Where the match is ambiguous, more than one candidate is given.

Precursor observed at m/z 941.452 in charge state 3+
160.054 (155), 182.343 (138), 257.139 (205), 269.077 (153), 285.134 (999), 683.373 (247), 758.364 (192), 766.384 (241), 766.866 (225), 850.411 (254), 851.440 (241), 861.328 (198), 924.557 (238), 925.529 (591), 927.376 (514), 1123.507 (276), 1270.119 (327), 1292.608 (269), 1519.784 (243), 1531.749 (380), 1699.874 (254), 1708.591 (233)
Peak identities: 1531.749 is y14, 766.384 is y14^2, 1699.874 is y16 +PA, 285.134 is b2 +FH, 927.376 is b8, 1123.507 is b10 +PV, 257.139 is a2
Top hit: FHPDTDDVPVPAPAGDQKEVDTSEKK
How sure: possible, 60%
Measured neutral mass: 2821.334 Da

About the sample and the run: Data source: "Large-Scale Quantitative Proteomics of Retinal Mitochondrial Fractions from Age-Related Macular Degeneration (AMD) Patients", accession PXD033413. The sample is from Homo sapiens. Experimental condition: material: retinal pigment epithelium, organelle-enriched fraction; clinical group: no AMD (Minnesota Grading System stage 1). Protease for the digest: trypsin. What were the spectra measured on? Orbitrap Fusion Lumos.